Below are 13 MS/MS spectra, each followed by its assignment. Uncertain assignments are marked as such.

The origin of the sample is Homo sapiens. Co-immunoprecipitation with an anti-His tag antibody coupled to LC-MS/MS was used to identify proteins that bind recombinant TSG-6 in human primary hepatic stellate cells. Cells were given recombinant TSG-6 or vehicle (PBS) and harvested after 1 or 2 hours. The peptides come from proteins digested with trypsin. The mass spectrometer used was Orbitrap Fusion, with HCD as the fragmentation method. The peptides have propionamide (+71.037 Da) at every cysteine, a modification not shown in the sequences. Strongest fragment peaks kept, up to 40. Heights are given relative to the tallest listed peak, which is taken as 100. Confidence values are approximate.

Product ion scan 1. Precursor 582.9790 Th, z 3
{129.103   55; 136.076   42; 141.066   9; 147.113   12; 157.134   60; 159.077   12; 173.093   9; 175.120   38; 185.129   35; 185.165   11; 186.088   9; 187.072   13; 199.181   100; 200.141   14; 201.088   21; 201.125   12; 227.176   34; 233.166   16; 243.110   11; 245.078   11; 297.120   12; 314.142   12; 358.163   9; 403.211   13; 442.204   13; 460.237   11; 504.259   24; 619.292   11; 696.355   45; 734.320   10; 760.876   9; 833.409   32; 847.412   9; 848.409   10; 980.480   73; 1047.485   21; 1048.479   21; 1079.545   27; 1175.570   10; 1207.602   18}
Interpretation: LLANQQVFHISCFR - confident
Annotated peaks: 175.120 y1 | 696.355 y5 | 833.409 y6 | 980.480 y7 | 1079.545 y8 | 1207.602 y9 | 760.876 y12^2 | 227.176 b2 | 199.181 a2 | 157.134 int. LA-CO | 185.129 int. LA | 186.088 int. AN | 201.125 int. IS | 243.110 int. NQ | 442.204 int. ANQQ

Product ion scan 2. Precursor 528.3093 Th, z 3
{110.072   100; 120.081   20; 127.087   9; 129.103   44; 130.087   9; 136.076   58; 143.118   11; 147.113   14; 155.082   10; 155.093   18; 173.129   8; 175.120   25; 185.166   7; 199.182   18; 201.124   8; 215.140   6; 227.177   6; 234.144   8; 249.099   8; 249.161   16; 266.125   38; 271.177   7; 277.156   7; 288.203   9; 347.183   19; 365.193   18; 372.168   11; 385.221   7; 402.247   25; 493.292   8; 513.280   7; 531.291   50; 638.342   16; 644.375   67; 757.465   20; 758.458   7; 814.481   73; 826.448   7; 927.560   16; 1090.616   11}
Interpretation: HQVKYLGLLENLR - confident
Annotated peaks: 175.120 y1 | 288.203 y2 | 402.247 y3 | 531.291 y4 | 644.375 y5 | 757.465 y6 | 814.481 y7 | 927.560 y8 | 1090.616 y9 | 266.125 b2 | 365.193 b3 | 493.292 b4 | 385.221 b6^2 | 826.448 b7 | 271.177 y2-NH3 | 513.280 y4-H2O | 249.099 b2-NH3 | 347.183 b3-H2O | 638.342 b5-H2O | 199.182 int. LL-CO | 227.177 int. LL | 249.161 int. YL-CO | 277.156 int. YL | 110.072 imm H | 136.076 imm Y

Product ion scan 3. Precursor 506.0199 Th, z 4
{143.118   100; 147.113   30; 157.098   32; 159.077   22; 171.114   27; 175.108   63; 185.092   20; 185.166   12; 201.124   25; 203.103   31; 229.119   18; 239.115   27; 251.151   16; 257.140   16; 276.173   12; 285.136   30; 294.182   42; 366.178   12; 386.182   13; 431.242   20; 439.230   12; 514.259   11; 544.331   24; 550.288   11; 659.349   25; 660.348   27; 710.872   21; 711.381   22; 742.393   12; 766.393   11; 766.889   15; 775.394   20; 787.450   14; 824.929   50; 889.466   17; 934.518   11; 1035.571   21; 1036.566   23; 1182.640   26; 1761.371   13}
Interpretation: TTGIVETHFTFKDLHFK - confident
Annotated peaks: 147.113 y1 | 294.182 y2 | 431.242 y3 | 544.331 y4 | 659.349 y5 | 787.450 y6 | 934.518 y7 | 1035.571 y8 | 1182.640 y9 | 660.348 y10^2 | 710.872 y11^2 | 775.394 y12^2 | 824.929 y13^2 | 550.288 y13^3 | 203.103 b2 | 276.173 y2-H2O | 766.393 y12-H2O^2 | 766.889 y12-NH3^2 | 185.092 b2-H2O | 175.108 a2 | 143.118 int. GI-CO | 159.077 int. TG | 171.114 int. GI | 201.124 int. VE-CO | 229.119 int. VE | 239.115 int. TH | 251.151 int. LH | 257.140 int. HF-CO | 285.136 int. HF | 366.178 int. DLH | 386.182 int. THF | 1036.566 y8 M+1

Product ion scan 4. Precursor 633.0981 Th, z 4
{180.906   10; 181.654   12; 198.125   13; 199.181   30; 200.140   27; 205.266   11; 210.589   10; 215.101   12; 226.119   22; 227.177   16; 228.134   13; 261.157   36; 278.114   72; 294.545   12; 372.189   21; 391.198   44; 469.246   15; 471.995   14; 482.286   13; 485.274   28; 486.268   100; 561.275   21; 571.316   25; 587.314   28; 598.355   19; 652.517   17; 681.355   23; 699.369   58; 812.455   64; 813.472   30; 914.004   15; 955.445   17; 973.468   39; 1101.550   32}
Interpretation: (ac)-ATLKDQLIYNLLKEEQTPQNK - probable
Annotated peaks: 261.157 y2 | 486.268 y4 | 587.314 y5 | 973.468 y8 | 1101.550 y9 | 215.101 b2 | 571.316 b5 | 699.369 b6 | 812.455 b7 | 372.189 y3-NH3 | 469.246 y4-NH3 | 955.445 y8-H2O | 681.355 b6-H2O | 198.125 int. PQ-CO | 199.181 int. LI-CO | 200.140 int. NL-CO | 226.119 int. PQ | 227.177 int. LI | 228.134 int. NL | 278.114 int. YN | 391.198 int. IYN | 485.274 int. LKDQ

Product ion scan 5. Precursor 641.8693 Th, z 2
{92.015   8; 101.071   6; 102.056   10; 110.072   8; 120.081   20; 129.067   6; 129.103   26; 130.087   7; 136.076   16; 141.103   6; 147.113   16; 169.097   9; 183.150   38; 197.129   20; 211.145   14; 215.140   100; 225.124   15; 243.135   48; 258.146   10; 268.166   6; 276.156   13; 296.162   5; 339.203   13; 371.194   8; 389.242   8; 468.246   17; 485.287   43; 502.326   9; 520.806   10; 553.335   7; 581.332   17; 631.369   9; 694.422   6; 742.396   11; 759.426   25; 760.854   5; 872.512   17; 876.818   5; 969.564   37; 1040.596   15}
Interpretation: ELAPLQELIEK - confident
Annotated peaks: 147.113 y1 | 276.156 y2 | 389.242 y3 | 502.326 y4 | 631.369 y5 | 759.426 y6 | 872.512 y7 | 969.564 y8 | 485.287 y8^2 | 1040.596 y9 | 520.806 y9^2 | 243.135 b2 | 129.103 y1-H2O | 130.087 y1-NH3 | 258.146 y2-H2O | 742.396 y6-NH3 | 225.124 b2-H2O | 296.162 b3-H2O | 102.056 a1 | 215.140 a2 | 141.103 int. AP-CO | 169.097 int. AP | 183.150 int. PL-CO | 211.145 int. PL | 339.203 int. PLQ | 371.194 int. LQE | 468.246 int. PLQE | 581.332 int. PLQEL | 101.071 imm Q

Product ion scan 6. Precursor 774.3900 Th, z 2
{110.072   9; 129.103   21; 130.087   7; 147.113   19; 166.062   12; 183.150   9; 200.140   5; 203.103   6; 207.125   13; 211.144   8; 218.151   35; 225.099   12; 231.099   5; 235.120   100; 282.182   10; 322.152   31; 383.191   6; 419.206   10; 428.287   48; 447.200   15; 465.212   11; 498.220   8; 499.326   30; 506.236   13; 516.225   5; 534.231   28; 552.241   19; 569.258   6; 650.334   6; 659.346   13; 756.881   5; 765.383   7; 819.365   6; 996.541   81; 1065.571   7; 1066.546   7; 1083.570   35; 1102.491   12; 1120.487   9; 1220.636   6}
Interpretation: ETPHSPGVEDAPIAK - confident
Annotated peaks: 147.113 y1 | 218.151 y2 | 428.287 y4 | 499.326 y5 | 996.541 y10 | 1083.570 y11 | 1220.636 y12 | 659.346 y13^2 | 231.099 b2 | 465.212 b4 | 552.241 b5 | 1120.487 b11 | 129.103 y1-H2O | 130.087 y1-NH3 | 200.140 y2-H2O | 1065.571 y11-H2O | 1066.546 y11-NH3 | 650.334 y13-H2O^2 | 447.200 b4-H2O | 534.231 b5-H2O | 516.225 b10-H2O^2 | 1102.491 b11-H2O | 203.103 a2 | 765.383 precursor-H2O^2 | 183.150 int. PI-CO | 207.125 int. PH-CO | 211.144 int. PI | 225.099 int. HS | 235.120 int. PH | 282.182 int. API | 322.152 int. PHS | 383.191 int. PGVE | 419.206 int. PHSP | 498.220 int. PGVED | 569.258 int. PGVEDA | 110.072 imm H

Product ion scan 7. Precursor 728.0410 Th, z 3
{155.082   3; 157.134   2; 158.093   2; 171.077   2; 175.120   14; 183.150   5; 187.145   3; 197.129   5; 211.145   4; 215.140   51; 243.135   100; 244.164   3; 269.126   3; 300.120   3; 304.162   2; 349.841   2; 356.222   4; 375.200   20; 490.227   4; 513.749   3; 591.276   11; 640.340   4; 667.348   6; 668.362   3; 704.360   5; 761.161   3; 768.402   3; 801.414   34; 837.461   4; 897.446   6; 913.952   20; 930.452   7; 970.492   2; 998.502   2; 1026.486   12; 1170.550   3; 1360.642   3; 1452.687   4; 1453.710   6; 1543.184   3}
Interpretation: LEIPGSRLEQEEPLTDAER - confident
Annotated peaks: 175.120 y1 | 304.162 y2 | 375.200 y3 | 490.227 y4 | 591.276 y5 | 704.360 y6 | 801.414 y7 | 930.452 y8 | 913.952 y16^2 | 970.492 y17^2 | 243.135 b2 | 356.222 b3 | 158.093 y1-NH3 | 215.140 a2 | 155.082 int. PG | 183.150 int. IP-CO | 211.145 int. IP | 640.340 int. PGSRLE

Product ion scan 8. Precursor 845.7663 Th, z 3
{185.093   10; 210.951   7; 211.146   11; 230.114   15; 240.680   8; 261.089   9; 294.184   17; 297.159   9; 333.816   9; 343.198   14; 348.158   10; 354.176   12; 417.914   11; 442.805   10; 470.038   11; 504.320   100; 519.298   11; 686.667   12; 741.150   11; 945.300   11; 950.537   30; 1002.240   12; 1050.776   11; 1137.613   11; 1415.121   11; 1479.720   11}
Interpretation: QTIMETLEQGPAQASPSYVPLFK - possible
Annotated peaks: 294.184 y2 | 504.320 y4 | 950.537 y8 | 230.114 b2 | 343.198 b3 | 185.093 int. SP | 211.146 int. PL | 261.089 int. ME | 297.159 int. PAQ | 348.158 int. PSY | 354.176 int. QGPA

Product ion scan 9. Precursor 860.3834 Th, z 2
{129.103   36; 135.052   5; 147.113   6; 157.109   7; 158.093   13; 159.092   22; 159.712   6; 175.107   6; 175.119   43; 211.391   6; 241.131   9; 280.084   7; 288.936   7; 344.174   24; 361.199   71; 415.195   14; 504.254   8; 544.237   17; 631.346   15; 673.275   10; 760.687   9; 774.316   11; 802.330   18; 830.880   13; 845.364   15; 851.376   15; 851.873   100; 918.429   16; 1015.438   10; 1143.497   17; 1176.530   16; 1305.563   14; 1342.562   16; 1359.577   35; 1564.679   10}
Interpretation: REEEEENVQSEWR - confident
Annotated peaks: 175.119 y1 | 361.199 y2 | 918.429 y7 | 1176.530 y9 | 1305.563 y10 | 415.195 b3 | 544.237 b4 | 673.275 b5 | 802.330 b6 | 1015.438 b8 | 1143.497 b9 | 1359.577 b11 | 157.109 y1-H2O | 158.093 y1-NH3 | 344.174 y2-NH3 | 1342.562 b11-NH3 | 851.376 precursor-H2O^2 | 851.873 precursor-NH3^2 | 159.092 imm W

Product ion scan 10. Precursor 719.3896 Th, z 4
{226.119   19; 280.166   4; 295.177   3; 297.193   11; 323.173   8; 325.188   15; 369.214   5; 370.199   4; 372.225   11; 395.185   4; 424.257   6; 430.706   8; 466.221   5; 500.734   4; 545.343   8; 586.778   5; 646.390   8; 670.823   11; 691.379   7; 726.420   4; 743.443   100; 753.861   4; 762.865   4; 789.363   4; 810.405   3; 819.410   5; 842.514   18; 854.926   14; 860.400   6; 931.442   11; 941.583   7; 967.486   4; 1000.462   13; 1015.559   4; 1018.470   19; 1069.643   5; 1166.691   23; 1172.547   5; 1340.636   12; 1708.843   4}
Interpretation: HLHSGQEAASPGPAPSLAPGAVVPTSVIAR - confident
Annotated peaks: 545.343 y5 | 646.390 y6 | 743.443 y7 | 372.225 y7^2 | 842.514 y8 | 941.583 y9 | 1069.643 y11 | 1166.691 y12 | 789.363 b7 | 395.185 b7^2 | 860.400 b8 | 430.706 b8^2 | 931.442 b9 | 466.221 b9^2 | 1018.470 b10 | 1172.547 b12 | 586.778 b12^2 | 1340.636 b14 | 670.823 b14^2 | 762.865 b16^2 | 819.410 b17^2 | 1708.843 b18 | 854.926 b18^2 | 967.486 b21^2 | 726.420 y7-NH3 | 370.199 b3-H2O | 1000.462 b10-H2O | 500.734 b10-H2O^2 | 753.861 b16-H2O^2 | 810.405 b17-H2O^2 | 226.119 int. GPA | 323.173 int. PGPA | 325.188 int. PGAV | 369.214 int. APSL | 424.257 int. PGAVV

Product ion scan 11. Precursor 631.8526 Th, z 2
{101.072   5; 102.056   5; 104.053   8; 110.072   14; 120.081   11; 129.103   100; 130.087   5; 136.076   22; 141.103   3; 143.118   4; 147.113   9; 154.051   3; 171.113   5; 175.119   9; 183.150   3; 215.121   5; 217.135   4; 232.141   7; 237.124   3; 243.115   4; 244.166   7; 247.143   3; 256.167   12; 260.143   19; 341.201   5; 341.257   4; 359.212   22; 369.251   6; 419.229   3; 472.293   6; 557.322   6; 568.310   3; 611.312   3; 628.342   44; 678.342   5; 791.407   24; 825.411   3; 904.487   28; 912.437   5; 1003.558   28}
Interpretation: MKVIYPAVEGR - confident
Annotated peaks: 175.119 y1 | 232.141 y2 | 628.342 y6 | 791.407 y7 | 904.487 y8 | 1003.558 y9 | 260.143 b2 | 359.212 b3 | 472.293 b4 | 611.312 y6-NH3 | 557.322 y10-H2O^2 | 243.115 b2-NH3 | 341.201 b3-H2O | 143.118 int. AV-CO | 171.113 int. AV | 341.257 int. KVI | 102.056 imm E | 104.053 imm M | 136.076 imm Y

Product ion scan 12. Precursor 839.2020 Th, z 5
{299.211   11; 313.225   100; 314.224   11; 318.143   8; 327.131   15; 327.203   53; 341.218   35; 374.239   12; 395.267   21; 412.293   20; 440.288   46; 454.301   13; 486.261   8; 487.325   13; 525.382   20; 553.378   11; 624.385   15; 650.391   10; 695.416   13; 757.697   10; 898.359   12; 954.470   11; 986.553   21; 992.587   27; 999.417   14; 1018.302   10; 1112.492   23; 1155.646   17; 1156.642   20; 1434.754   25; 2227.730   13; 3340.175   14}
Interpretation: LGGIVLPNDGQCHLENNMYTMSHYYDYPSIAHLVQK - probable
Annotated peaks: 374.239 y3 | 487.325 y4 | 624.385 y5 | 695.416 y6 | 992.587 y9 | 1155.646 y10 | 341.218 b4 | 440.288 b5 | 553.378 b6 | 1112.492 b20-NH3^2 | 313.225 a4 | 412.293 a5 | 327.131 int. PND | 327.203 int. GGIV | 1156.642 y10 M+1

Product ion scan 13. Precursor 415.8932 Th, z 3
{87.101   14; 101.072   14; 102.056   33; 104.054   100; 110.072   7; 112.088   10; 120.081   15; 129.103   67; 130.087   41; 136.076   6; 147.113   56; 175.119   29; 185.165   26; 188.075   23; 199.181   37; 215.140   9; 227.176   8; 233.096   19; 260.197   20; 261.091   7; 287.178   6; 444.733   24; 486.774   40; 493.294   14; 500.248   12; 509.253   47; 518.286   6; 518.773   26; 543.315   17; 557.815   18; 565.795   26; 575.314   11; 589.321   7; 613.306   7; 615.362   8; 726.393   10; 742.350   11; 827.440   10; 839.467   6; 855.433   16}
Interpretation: MENDRVQLLK - probable
Annotated peaks: 147.113 y1 | 260.197 y2 | 493.294 y8^2 | 557.815 y9^2 | 261.091 b2 | 129.103 y1-H2O | 130.087 y1-NH3 | 233.096 a2 | 101.072 imm Q | 102.056 imm E | 104.054 imm M | 112.088 imm R-NH3